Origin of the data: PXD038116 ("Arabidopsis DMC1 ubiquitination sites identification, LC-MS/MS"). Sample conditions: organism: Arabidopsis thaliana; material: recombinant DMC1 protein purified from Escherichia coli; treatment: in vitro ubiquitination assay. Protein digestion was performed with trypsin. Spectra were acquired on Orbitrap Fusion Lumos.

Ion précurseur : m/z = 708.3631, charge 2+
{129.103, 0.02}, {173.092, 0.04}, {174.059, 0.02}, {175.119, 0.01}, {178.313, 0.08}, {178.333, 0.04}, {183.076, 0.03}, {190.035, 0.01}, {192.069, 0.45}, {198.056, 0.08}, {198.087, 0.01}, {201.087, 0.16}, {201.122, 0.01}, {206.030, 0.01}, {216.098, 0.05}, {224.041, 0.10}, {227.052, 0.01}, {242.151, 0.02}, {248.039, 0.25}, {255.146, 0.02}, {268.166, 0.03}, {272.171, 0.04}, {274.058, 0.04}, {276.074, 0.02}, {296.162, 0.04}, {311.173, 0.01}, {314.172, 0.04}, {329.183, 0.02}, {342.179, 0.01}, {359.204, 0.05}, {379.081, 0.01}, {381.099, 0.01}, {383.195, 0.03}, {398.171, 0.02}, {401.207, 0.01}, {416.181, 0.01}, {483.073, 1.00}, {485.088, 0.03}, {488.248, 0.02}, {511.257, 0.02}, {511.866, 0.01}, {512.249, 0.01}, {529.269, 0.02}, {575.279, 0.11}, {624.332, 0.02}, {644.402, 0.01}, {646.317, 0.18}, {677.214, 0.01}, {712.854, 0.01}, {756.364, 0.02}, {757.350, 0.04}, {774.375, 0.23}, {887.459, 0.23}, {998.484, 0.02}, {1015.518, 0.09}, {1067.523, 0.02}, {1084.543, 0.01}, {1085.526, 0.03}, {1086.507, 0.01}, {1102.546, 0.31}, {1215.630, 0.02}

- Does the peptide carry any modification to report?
  No, nothing to report.

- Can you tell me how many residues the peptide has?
  Number of residues: 13.

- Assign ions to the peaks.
  175.119 y1 +R; 272.171 y2 +P; 359.204 y3 +S; 488.248 y4 +E; 575.279 y5 +S; 646.317 y6 +A; 774.375 y7 +Q; 887.459 y8 +L; 1015.518 y9 +Q; 1102.546 y10 +S; 1215.630 y11 +I; 201.087 b2 +EA; 314.172 b3 +I; 401.207 b4 +S; 255.146 y2-NH3; 342.179 y3-NH3; 756.364 y7-H2O; 757.350 y7-NH3; 998.484 y9-NH3; 1084.543 y10-H2O; 1085.526 y10-NH3; 183.076 b2-H2O; 296.162 b3-H2O; 383.195 b4-H2O; 511.257 b5-H2O; 624.332 b6-H2O; 173.092 a2; 198.087 SQ-H2O internal; 201.122 IS internal; 216.098 SQ internal; 242.151 QL internal; 311.173 ISQ-H2O internal; 329.183 ISQ internal; 416.181 QASE internal

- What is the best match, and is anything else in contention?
  EAISQLQASESPR (prob. 99%)